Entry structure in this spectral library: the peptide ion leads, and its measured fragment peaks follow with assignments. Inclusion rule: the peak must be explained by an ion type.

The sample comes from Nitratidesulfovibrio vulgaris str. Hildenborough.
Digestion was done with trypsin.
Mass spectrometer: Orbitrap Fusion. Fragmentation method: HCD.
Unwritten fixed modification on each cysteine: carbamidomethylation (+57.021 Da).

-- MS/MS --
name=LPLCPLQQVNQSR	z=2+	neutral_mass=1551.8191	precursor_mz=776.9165
MZ | rel_int | Ion
1069.579 | 999 | y9
371.176 | 296 | internal PLC
1229.611 | 283 | y10
720.379 | 269 | y12²⁺
211.145 | 217 | b2
183.150 | 156 | a2
615.308 | 146 | y10²⁺
859.438 | 146 | y7
484.261 | 137 | b4
731.384 | 120 | y6
1342.693 | 92 | y11
603.325 | 88 | y5
504.253 | 78 | y4
535.295 | 46 | y9²⁺
456.265 | 36 | a4
324.229 | 35 | b3
972.527 | 26 | y8
Match confidence: high, 99%

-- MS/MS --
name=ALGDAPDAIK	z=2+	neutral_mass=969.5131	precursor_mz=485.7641
MZ | rel_int | Ion
157.134 | 999 | a2
786.403 | 930 | y8
614.354 | 358 | y6
185.129 | 248 | b2
543.316 | 244 | y5
284.125 | 125 | internal DAP
729.383 | 104 | y7
331.235 | 82 | y3
640.297 | 82 | b7
397.210 | 56 | internal PDAI
260.198 | 46 | y2
147.113 | 43 | y1
355.163 | 41 | internal APDA
213.088 | 37 | internal PD
446.263 | 31 | y4
129.103 | 28 | y1-H2O
899.487 | 27 | y9
768.392 | 27 | y8-H2O
286.140 | 26 | internal LGD
612.300 | 23 | a7
130.087 | 15 | y1-NH3
622.284 | 14 | b7-H2O
242.152 | 13 | b3
Match confidence: high, 99%